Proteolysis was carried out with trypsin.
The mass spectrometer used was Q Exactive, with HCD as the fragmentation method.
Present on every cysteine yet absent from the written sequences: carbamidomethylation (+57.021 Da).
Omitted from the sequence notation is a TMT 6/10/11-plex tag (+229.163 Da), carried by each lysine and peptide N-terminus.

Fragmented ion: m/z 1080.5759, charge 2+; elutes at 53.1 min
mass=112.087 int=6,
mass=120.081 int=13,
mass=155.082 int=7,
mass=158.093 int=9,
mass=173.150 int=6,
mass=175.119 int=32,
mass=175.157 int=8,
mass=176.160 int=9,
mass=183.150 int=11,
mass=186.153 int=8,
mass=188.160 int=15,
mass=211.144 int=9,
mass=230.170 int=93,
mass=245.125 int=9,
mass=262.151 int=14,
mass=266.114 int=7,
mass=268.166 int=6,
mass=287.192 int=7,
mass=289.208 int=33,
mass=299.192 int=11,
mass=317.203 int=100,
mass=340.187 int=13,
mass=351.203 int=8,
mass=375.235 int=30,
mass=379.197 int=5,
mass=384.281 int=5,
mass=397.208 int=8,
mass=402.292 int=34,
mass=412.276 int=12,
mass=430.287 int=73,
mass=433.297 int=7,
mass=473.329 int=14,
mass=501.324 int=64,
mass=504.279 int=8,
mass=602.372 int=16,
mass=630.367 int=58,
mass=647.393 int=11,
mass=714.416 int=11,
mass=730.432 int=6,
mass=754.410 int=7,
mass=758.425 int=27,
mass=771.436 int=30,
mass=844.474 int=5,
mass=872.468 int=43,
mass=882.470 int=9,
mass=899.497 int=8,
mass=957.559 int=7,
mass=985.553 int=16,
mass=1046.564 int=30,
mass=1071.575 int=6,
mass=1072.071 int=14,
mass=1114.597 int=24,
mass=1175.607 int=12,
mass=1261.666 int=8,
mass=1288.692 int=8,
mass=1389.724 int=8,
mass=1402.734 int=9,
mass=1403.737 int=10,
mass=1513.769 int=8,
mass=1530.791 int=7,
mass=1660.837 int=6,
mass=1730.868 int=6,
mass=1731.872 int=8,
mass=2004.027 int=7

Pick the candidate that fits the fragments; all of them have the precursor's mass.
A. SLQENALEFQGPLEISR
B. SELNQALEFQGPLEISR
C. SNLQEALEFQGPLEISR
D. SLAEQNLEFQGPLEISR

(D)
Matching b and y ions: 18 for A, 16 for B, 16 for C and 23 for D.

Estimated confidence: 0.99
Peak assignments:
imm R-NH3	112.087
imm F	120.081
internal GP	155.082
y1-NH3	158.093
y1	175.119
internal PL-CO	183.150
internal PL	211.144
whole tag	230.170
y2-NH3	245.125
y2	262.151
internal GPL	268.166
a1	289.208
b1	317.203
internal PLE	340.187
y3	375.235
internal GPLE	397.208
a2	402.292
b2-H2O	412.276
b2	430.287
a3	473.329
b3	501.324
y4	504.279
a4	602.372
b4	630.367
y6	714.416
a5	730.432
y7-NH3	754.410
b5	758.425
y7	771.436
a6	844.474
b6	872.468
y8-NH3	882.470
y8	899.497
a7	957.559
b7	985.553
y9	1046.564
p-H2O++	1071.575
p-NH3++	1072.071
b8	1114.597
y10	1175.607
b9	1261.666
y11	1288.692
b10	1389.724
y12	1402.734
y12 isotope	1403.737
y13-NH3	1513.769
y13	1530.791
y15	1730.868
y15 isotope	1731.872